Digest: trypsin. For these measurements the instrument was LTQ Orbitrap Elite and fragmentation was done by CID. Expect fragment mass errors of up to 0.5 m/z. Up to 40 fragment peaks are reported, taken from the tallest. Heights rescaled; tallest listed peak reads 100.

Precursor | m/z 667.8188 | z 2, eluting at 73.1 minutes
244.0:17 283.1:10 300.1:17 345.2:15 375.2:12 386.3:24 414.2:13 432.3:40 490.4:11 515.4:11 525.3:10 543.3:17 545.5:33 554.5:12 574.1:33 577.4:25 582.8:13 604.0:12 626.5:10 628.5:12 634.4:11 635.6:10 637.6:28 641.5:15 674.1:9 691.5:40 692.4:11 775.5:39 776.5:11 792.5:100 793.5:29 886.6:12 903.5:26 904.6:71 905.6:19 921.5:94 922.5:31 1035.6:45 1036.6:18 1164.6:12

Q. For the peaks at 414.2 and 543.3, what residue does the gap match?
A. gap=129.1; residue=glutamate (E); residue mass=129.0

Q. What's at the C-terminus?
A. That is arginine (R).

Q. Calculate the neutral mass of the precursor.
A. 1333.623 Da [(m/z − 1.00728) × 2].

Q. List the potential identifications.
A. {"GLGWETNSDSLR": "high"}

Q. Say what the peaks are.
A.
375.2 y3
386.3 a4
414.2 b4
490.4 y4
515.4 a5
525.3 b5-H2O
543.3 b5
545.5 y9-H2O^2+
554.5 y9^2+
577.4 y5
582.8 y10^2+
691.5 y6
692.4 y6 isotope
792.5 y7
793.5 y7 isotope
903.5 y8-H2O
921.5 y8
922.5 y8 isotope
1164.6 y10

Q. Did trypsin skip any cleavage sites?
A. Zero.

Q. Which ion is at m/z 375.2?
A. That peak, m/z 375.2, is y3: the last 3 residues (SLR), charge 1+.